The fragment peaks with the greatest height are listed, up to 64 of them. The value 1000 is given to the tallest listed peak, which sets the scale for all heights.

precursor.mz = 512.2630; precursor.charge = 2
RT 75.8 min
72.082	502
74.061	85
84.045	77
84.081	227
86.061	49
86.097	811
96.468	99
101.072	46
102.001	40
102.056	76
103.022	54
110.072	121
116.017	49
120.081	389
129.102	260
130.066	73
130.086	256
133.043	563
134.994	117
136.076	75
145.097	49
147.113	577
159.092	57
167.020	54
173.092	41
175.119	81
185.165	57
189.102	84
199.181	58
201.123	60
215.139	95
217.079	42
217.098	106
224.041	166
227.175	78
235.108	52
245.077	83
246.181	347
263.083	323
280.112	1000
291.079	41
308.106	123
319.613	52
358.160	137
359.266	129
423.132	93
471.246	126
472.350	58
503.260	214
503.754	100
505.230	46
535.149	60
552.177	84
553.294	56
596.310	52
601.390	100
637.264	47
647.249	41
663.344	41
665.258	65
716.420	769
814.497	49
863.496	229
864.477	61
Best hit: C[+57.0215]FDELLVK
Confidence: near certain, 99%
Alternative assignments: nothing close
Elemental formula: C46H74N10O14S
Calculated monoisotopic mass: 1022.5107 Da
Precursor error: +0.8 ppm
Matched intensity: 75%
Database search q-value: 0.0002
Precursor neutral mass: 1022.511 Da
Order not shown by the fragments: none
Fragment ions: {"72.082": "V immonium", "84.045": "E-H2O immonium", "84.081": "K-NH3 immonium", "86.097": "L/I immonium", "102.056": "E immonium", "120.081": "F immonium", "129.102": "y1-H2O", "130.086": "y1-NH3", "133.043": "a1", "147.113": "y1", "199.181": "int. LL-CO", "227.175": "int. LL", "245.077": "int. DE", "246.181": "y2", "280.112": "a2", "308.106": "b2", "358.160": "int. DEL", "359.266": "y3", "423.132": "b3", "471.246": "int. DELL", "472.350": "y4", "503.260": "p-H2O 2+", "503.754": "p-NH3 2+", "505.230": "int. FDEL", "552.177": "b4", "601.390": "y5", "637.264": "a5", "647.249": "b5-H2O", "665.258": "b5", "716.420": "y6", "863.496": "y7"}

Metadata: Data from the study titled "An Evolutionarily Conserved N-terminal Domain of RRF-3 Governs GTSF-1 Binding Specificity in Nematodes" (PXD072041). Species listed for the study: Caenorhabditis briggsae and Pristionchus pacificus. Sample details: material: whole animals (gravid adults); genotype: wild type; treatment: IgG control (rabbit IgG); time: adult; extract: immunoprecipitation. Digestion protease: trypsin. For these measurements the instrument was Q Exactive Plus and fragmentation was done by HCD.